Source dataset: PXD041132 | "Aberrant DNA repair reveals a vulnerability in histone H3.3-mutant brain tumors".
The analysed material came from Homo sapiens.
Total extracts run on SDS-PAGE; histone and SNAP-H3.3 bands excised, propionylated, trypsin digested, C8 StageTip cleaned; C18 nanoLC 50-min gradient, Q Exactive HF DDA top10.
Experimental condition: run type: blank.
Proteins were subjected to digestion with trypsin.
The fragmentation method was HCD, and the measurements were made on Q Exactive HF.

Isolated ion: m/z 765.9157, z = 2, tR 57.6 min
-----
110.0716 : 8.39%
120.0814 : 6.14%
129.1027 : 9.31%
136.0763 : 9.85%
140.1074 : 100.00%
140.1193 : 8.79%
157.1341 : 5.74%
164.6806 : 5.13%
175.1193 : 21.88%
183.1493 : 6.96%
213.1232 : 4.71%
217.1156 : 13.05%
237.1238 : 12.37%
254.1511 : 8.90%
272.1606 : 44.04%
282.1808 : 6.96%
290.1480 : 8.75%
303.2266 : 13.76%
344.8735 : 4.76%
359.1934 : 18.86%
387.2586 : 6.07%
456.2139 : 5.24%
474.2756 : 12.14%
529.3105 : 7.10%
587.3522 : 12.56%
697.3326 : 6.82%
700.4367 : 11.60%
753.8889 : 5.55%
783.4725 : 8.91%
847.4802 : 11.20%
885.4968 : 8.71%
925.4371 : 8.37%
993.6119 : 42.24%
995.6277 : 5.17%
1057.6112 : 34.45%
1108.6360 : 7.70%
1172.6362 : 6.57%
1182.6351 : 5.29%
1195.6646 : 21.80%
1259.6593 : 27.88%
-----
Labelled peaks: y_1 175.1193 | b_2-H2O 254.1511 | b_2 272.1606 | y_2 290.1480 | b_3 359.1934 | b_4-H2O 456.2139 | y_8(2+) 529.3105 | y_4 587.3522 | y_5 700.4367 | y_6-CH4SO 783.4725 | y_6 847.4802 | y_8-CH4SO 993.6119 | y_8 1057.6112 | y_9-CH4SO 1108.6360 | y_9 1172.6362 | y_10-CH4SO 1195.6646 | y_10 1259.6593
Possible identities:
1. SK(+56.03)SDPIM(+15.99)LLK(+56.03)DR, probability 0.90
Molecular formula: C66H115N17O22S
Mass error: +2.9 ppm
Bonds covered: 8 of 11
Source protein: Pyruvate dehydrogenase E1 component subunit alpha, somatic form, mitochondrial (PDHA1, P08559)
Location: 312-323
Species: Homo sapiens
Order not shown by the fragments: S1-K2, P5-I6, L9-K10